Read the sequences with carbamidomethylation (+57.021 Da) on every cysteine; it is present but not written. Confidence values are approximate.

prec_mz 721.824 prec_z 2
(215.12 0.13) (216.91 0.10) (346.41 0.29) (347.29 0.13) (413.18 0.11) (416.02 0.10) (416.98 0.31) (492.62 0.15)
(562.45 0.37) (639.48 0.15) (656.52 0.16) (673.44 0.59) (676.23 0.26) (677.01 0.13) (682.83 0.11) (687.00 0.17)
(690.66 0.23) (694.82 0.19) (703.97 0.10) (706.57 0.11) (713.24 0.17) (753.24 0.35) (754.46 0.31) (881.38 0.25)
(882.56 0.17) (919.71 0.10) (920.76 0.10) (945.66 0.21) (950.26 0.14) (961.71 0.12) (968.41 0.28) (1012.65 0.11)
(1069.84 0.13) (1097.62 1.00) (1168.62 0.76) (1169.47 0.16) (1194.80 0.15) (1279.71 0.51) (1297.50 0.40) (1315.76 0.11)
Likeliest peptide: ACYSRDQSEAQK
Match confidence: 0.99
PTMs: only the fixed ones
Molecular formula: C57H91N19O23S
Calculated monoisotopic mass: 1441.6256 Da
Intensity explained: 56%
Precursor neutral mass: 1441.633 Da
Order not shown by the fragments: A1-S4, R5-D6, Q11-K12
Peak assignments: {"y3+": 346.41, "y5+": 562.45, "y6-NH3+": 673.44, "y6+": 690.66, "precursor-H2O++": 713.24, "b6+": 753.24, "b7+": 881.38, "b7+ M+1": 882.56, "y8+": 961.71, "b8+": 968.41, "b9+": 1097.62, "b10+": 1168.62, "b10+ M+1": 1169.47, "b11-NH3+": 1279.71}

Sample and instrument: Sample conditions: material: root nodule bacteroids. Proteolysis was carried out with trypsin. Data were collected with CID fragmentation on LTQ Orbitrap. Fragment tolerance: 0.5 m/z.